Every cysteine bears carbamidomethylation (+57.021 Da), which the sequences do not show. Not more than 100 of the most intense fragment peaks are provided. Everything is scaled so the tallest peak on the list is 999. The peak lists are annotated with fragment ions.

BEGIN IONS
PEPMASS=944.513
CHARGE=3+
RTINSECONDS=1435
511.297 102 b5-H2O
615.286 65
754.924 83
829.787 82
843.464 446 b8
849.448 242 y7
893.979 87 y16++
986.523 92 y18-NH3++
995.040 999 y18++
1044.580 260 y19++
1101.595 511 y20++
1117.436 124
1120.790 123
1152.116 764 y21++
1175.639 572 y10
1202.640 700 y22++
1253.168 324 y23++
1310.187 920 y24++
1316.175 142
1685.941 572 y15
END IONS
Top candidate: VLNTTTNVTTTPSPTKPTKPETFISR
Posterior probability: 0.90
Mods: none | Theoretical neutral mass: 2830.5076 Da | Cleavages seen: 11 of 25 | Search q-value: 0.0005 | Precursor neutral mass: 2830.517 Da | Cleavage: one end was not made by the enzyme

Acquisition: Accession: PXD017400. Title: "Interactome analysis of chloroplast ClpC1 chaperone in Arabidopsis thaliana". Species: Arabidopsis thaliana. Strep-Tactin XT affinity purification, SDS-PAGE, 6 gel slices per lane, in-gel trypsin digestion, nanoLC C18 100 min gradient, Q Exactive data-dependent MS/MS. Experimental condition: material: rosette leaf, StrepTactin affinity eluate. Enzyme used for proteolysis: trypsin. What were the spectra measured on? Q Exactive.